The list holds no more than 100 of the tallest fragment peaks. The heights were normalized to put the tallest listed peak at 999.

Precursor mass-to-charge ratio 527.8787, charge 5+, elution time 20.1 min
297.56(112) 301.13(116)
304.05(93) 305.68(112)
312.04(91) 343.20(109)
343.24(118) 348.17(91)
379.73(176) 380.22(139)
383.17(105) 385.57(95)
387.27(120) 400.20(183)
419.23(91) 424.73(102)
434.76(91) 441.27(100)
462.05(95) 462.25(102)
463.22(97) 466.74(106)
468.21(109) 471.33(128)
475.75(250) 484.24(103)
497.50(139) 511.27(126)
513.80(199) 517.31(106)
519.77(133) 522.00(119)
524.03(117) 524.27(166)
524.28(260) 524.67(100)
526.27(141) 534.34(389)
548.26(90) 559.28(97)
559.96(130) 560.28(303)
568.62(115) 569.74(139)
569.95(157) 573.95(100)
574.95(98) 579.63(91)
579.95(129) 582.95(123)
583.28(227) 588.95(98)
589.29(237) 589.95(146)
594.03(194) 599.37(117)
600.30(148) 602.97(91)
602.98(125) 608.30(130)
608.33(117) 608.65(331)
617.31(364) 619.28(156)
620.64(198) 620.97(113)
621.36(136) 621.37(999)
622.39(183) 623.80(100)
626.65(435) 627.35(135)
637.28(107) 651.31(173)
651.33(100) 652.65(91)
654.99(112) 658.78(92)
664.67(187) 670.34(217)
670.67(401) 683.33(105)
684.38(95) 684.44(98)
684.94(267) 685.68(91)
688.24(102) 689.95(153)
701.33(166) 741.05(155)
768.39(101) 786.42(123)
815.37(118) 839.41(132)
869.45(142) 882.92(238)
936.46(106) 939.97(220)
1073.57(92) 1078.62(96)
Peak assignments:
mz,ion
383.17,b4-NH3+
387.27,y3+
400.20,b4+
466.74,b9-H2O++
475.75,b9++
511.27,b5-NH3+
517.31,y4-NH3+
524.28,precursor-H2O^5
534.34,y4+
588.95,b17+++
599.37,a6+
608.33,y16+++
621.37,y5+
626.65,b18+++
627.35,b6+
651.33,y17+++
670.34,y18+++
684.38,b7+
701.33,b20+++
786.42,y14++
839.41,b16++
882.92,b17++
1073.57,y9+
First choice: RGGEKVGEHNGGRDLDSLHSFVLR (0.99)
Modifications: none | Elemental formula: C111H179N39O36 | Error: +7.4 ppm | Cleavages seen: 13 of 23 | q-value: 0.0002 | From protein: Thioredoxin domain-containing protein 5 (Txndc5, Q91W90) | Residues the ladder does not order: R1-E4, K5-V6, G11-L15, V22-R24

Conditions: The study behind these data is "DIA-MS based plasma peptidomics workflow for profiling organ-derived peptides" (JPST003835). organism=Mus musculus. Which protease was used? None; the peptides were measured undigested. Analysis was carried out on timsTOF HT.